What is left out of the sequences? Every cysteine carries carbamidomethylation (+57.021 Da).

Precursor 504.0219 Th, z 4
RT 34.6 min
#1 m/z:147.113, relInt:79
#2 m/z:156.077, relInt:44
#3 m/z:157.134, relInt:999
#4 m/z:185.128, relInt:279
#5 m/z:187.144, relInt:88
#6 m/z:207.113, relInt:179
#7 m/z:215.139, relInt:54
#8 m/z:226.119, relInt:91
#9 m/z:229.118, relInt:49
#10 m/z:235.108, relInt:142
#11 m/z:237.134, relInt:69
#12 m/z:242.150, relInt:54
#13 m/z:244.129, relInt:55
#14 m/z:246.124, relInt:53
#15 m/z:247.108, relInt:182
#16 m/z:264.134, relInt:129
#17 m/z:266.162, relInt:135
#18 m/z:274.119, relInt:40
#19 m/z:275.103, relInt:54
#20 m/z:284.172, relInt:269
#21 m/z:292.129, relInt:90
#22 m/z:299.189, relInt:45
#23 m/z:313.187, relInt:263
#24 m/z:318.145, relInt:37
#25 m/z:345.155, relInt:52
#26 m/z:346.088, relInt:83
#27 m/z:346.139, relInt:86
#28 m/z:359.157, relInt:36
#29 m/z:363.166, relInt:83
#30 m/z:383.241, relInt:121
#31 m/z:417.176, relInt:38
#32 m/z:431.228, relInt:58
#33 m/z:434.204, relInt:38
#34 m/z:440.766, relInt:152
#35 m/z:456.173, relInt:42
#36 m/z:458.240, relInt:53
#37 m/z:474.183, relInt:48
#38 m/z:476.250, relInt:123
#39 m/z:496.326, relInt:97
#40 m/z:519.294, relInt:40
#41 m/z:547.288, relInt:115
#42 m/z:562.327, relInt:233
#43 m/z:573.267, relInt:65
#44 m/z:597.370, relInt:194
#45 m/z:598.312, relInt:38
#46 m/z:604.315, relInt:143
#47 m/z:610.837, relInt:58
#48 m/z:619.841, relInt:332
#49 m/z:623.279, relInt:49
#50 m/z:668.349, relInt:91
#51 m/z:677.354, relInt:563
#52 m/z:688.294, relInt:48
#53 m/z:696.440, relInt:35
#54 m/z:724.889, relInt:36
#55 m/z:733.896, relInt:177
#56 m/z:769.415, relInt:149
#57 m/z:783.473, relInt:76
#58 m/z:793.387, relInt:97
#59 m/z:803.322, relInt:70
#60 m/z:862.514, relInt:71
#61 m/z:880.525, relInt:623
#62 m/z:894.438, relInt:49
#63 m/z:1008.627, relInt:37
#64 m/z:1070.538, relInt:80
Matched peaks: 147.113: y1 +K, 284.172: y2 +H, 383.241: y3 +V, 496.326: y4 +L, 597.370: y5 +T, 299.189: y5^2+, 696.440: y6 +V, 783.473: y7 +S, 880.525: y8 +P, 440.766: y8^2+, 1008.627: y9 +K, 562.327: y10^2+ +D, 619.841: y11^2+ +N[+0.9840], 677.354: y12^2+ +D, 733.896: y13^2+ +I, 769.415: y14^2+ +A, 185.128: b2 +AI, 313.187: b3 +Q, 476.250: b4 +Y, 547.288: b5 +A, 266.162: y2-H2O, 862.514: y8-H2O, 610.837: y11-H2O^2+, 668.349: y12-H2O^2+, 724.889: y13-H2O^2+, 458.240: b4-H2O, 157.134: a2, 519.294: a5, 187.144: internal-TL-CO, 207.113: internal-YA-CO, 215.139: internal-TL, 229.118: internal-ID, 235.108: internal-YA, 237.134: internal-VH, 242.150: internal-IQ, 244.129: internal-DK, 264.134: internal-QY-CO, 292.129: internal-QY, 346.088: internal-DN[+0.9840]D, 359.157: internal-N[+0.9840]DK, 363.166: internal-QYA, 474.183: internal-DN[+0.9840]DK
Peptide candidates:
* AIQYAIDN[+0.9840]DKPSVTLVHK (99%)
Chemical formula: C90H145N23O29
Precursor error: +0.3 ppm
Bonds covered: 16 of 17
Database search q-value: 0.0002

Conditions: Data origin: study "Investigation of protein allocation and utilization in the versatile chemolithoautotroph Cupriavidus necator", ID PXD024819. Source organism: Cupriavidus necator H16. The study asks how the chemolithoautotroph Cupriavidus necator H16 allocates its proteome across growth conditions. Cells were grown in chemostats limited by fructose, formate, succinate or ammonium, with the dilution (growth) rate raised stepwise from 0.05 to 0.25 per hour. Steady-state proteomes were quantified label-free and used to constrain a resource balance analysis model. Sample details: strain: H16 (DSM 428); genome: GCA_000009285.2; material: whole cells; setting: chemostat steady state; medium: minimal medium, ammonium limitation (fructose carbon source); dilution rate: 0.20 per hour. Protease for the digest: trypsin. Instrument: Q Exactive HF, HCD.